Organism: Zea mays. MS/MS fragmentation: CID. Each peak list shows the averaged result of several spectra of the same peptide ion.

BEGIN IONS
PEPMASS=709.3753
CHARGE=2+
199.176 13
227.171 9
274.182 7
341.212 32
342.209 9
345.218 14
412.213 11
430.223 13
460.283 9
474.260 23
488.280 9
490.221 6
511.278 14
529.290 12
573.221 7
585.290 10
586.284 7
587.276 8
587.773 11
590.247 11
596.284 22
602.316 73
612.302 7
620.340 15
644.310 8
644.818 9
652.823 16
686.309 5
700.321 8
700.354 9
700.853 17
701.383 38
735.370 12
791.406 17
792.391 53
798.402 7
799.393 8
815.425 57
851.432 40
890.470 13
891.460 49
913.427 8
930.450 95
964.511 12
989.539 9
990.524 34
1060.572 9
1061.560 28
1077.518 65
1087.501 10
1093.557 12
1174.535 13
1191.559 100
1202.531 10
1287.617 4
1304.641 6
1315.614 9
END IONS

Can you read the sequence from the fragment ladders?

The 2+ precursor ion, m/z 709.3753, has neutral mass 1416.736 Da.

y-ion series, C-terminus onward, starting at 19.018 (water plus a proton):
y2 274.182: +255.164 = perhaps R + V (order unknown)
y3 345.218: +71.036 = A
y4 474.260: +129.042 = E
y5 602.316: +128.056 = Q
y6 701.383: +99.067 = V
y7 815.425: +114.042 = N
y8 930.450: +115.025 = D
y9 1077.518: +147.068 = F
y10 1191.559: +114.041 = N
y11 1304.641: +113.082 = L/I
From the final y ion to the full peptide (MH+): 113.10 = L/I

b series (read from the N-terminus; start 1.007, a proton):
b2 227.171: +226.164 = tentatively L/I + L/I
b3 341.212: +114.041 = N
b4 488.280: +147.068 = F

Sequence with mass gaps: LLNFDNVQEA(255.164 Da). Mass does not tell L from I, so L stands for either.

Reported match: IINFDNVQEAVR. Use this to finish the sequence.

The gap of 255.164 is VR, calculated 255.170.
The whole peptide comes to 1416.736 Da, against 1416.736 measured.

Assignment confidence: firm, 99%
Matched peaks:
199.176  a2
227.171  b2
274.182  y2
341.212  b3
342.209  b3 isotope
345.218  y3
460.283  a4
474.260  y4
488.280  b4
490.221  internal-INFD
585.290  b5-H2O
586.284  b5-NH3
587.276  y10-H2O++
587.773  y10-NH3++
596.284  y10++
602.316  y5
644.310  y11-NH3++
644.818  y11-NH3++ isotope
652.823  y11++
700.321  b6-NH3
700.354  prec-H2O++
700.853  prec-NH3++
701.383  y6
798.402  b7-H2O
799.393  b7-NH3
815.425  y7
913.427  y8-NH3
930.450  y8
1077.518  y9
1174.535  y10-NH3
1191.559  y10
1287.617  y11-NH3
1304.641  y11